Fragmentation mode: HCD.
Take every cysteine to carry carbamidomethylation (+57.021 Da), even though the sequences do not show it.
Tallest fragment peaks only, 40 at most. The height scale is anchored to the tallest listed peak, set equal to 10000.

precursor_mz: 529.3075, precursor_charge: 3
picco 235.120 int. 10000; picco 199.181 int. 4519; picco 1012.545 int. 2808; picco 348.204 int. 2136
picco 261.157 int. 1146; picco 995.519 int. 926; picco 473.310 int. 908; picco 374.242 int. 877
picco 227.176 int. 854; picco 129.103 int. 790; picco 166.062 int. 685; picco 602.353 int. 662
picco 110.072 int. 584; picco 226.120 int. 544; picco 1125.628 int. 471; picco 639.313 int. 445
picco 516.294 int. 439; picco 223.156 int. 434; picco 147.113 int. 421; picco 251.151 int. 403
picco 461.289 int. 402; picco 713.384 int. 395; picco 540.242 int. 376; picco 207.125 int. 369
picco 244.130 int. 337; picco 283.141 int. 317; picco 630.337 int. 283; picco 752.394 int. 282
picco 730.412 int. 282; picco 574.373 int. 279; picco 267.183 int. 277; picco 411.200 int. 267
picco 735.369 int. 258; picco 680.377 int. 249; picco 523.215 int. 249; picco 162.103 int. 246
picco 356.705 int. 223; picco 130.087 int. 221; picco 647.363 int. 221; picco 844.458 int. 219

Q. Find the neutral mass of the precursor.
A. 1584.901 Da, calculated as (m/z − 1.00728) × 3.

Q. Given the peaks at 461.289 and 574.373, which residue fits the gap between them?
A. For a gap of 113.084, the match is leucine or isoleucine (L/I), with residue mass 113.084.

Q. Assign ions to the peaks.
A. 147.113 [y(1) +K] | 261.157 [y(2) +N] | 374.242 [y(3) +L] | 473.310 [y(4) +V] | 602.353 [y(5) +E] | 730.412 [y(6) +Q] | 844.458 [y(7) +N] | 1012.545 [y(9) +PA] | 1125.628 [y(10) +I] | 680.377 [y(12)++ +PH] | 227.176 [b(2) +II] | 461.289 [b(4) +PH] | 574.373 [b(5) +I] | 129.103 [y(1)-H2O] | 130.087 [y(1)-NH3] | 244.130 [y(2)-NH3] | 713.384 [y(6)-NH3] | 356.705 [y(6)-H2O++] | 995.519 [y(9)-NH3] | 199.181 [a(2)] | 207.125 [internal-PH-CO] | 223.156 [internal-HI-CO] | 235.120 [internal-PH] | 251.151 [internal-HI] | 283.141 [internal-PAN] | 348.204 [internal-IPH] | 411.200 [internal-PANQ] | 516.294 [internal-PHIPA] | 540.242 [internal-PANQE] | 630.337 [internal-PHIPAN] | 639.313 [internal-PANQEV] | 110.072 [imm H]

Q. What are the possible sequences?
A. IIPHIPANQEVLNK (0.99)

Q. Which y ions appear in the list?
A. y1, y2, y3, y4, y5, y6, y7, y9, y10 and y12.

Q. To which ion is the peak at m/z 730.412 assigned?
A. It is y(6) at m/z 730.412: the last 6 residues (QEVLNK), charge 1+.